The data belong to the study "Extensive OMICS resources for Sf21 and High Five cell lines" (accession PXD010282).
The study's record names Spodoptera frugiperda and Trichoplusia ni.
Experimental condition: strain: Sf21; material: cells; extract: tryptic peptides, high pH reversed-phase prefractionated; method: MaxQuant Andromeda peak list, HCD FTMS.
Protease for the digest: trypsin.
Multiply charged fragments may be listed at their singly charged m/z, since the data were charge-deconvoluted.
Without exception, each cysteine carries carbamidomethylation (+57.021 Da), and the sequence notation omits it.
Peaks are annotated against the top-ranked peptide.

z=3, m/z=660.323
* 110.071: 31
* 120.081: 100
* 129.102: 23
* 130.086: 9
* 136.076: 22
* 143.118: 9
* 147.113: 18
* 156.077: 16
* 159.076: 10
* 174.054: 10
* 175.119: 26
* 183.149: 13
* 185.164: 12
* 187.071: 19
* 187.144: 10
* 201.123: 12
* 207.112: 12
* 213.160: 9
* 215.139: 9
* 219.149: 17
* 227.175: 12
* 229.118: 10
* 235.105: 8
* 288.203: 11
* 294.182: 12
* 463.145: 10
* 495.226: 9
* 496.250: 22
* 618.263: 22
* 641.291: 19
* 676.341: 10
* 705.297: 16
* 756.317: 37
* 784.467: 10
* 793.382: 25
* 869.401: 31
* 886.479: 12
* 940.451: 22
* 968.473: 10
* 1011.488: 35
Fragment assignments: immonium H (110.071) | immonium F (120.081) | y1-H2O (129.102) | y1-NH3 (130.086) | y1 (147.113) | GT internal (159.076) | VL-CO internal (185.164) | TI-CO internal (187.144) | LD-CO internal (201.123) | VL internal (213.160) | TI internal (215.139) | LD internal (229.118) | y2 (294.182) | DEW[+31.9898] internal (463.145) | y3-NH3 (495.226) | b5 (496.250) | y4 (641.291) | y5 (756.317) | b8 (793.382) | y6 (869.401) | b9 (940.451) | y7 (968.473) | b10 (1011.488)
Call: SGTIHPAEFAVLDEW[+31.9898]FK
Confidence: probable, 90%
Lower-ranked matches: none found
Chemical formula: C92H131N21O28; Explained intensity: 66%; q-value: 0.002; Protein's organism: Spodoptera frugiperda; Measured neutral mass: 1977.947 Da; Order not shown by the fragments: S1-H5, P6-E8, E14-W15